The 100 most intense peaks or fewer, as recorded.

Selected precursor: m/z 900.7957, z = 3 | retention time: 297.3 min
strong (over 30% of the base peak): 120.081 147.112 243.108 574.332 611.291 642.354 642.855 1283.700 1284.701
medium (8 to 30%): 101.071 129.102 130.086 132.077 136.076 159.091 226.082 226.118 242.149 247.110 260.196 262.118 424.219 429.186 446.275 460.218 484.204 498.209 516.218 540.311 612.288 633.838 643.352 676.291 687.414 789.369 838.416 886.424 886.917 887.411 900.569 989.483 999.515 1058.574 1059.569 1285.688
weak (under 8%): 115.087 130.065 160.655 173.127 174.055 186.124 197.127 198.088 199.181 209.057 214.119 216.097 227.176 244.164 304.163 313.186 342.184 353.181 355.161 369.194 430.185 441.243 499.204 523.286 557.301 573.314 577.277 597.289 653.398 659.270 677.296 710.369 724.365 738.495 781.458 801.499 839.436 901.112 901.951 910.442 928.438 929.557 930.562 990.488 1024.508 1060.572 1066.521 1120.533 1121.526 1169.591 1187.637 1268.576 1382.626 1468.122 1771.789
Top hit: NQWSIIGEFNN(+0.98)LPQEELLQWIK (confidence 55%); else NQWSIIGEFN(+0.98)NLPQEELLQWIK (confidence 45%)
The peaks do not settle the modification site.
From protein: Probable C-mannosyltransferase DPY19L2 (DPY19L2, Q6NUT2) | Position in protein: 607-628 | Precursor neutral mass: 2699.365 Da
Peak identities, assuming the first:
ion	m/z
Q immonium	101.071
F immonium	120.081
y1-H2O	129.102
y1-NH3	130.086
y1	147.112
W immonium	159.091
int(II-CO)	199.181
b2-NH3	226.082
int(PQ)	226.118
int(II)	227.176
int(LQ)	242.149
b2	243.108
y2	260.196
int(FN)	262.118
int(PQE)	355.161
b3	429.186
b3 isotope	430.185
y3	446.275
int(PQEE)	484.204
b4-H2O	498.209
b4	516.218
y4-NH3	557.301
y4	574.332
int(PQEEL)	597.289
b5-H2O	611.291
y10-NH3^2	633.838
y10^2	642.354
y10^2 isotope	642.855
y10^2 2nd isotope	643.352
y5	687.414
int(PQEELL)	710.369
b6-H2O	724.365
b8-H2O	910.442
b8	928.438
y8	1058.574
y8 isotope	1059.569
y8 2nd isotope	1060.572
y10	1283.700
y10 isotope	1284.701

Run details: This one is from Homo sapiens. Conditions of this sample: material: ejaculated spermatozoa. Proteins were cut into peptides with trypsin. The method of fragmentation was HCD.